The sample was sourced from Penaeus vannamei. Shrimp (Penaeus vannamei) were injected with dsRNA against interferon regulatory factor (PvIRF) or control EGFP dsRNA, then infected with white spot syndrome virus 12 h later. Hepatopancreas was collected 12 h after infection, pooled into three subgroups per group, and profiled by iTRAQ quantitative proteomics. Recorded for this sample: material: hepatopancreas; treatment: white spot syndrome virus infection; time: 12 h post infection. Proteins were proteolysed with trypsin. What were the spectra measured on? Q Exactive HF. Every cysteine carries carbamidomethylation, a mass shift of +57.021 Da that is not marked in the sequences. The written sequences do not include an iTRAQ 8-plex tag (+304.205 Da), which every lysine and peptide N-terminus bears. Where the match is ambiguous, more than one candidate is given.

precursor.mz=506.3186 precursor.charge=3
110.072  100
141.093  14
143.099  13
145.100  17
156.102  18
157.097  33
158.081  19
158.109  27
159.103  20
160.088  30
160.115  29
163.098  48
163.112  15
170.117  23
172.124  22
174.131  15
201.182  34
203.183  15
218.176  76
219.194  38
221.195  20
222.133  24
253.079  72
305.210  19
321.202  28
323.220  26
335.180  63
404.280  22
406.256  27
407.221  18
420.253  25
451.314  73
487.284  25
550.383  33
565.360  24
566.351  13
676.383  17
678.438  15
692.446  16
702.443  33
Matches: {"VLAGGHLNK": "99%"}
Modified residues: only the fixed ones
Precursor error: -0.5 ppm
Bonds covered: 5 of 8
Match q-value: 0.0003
Taxon: Penaeus vannamei
Ions assigned:
451.314,y1
565.360,y2
678.438,y3
404.280,b1
702.443,b5
420.253,b6^2+
110.072,imm H
305.210,whole tag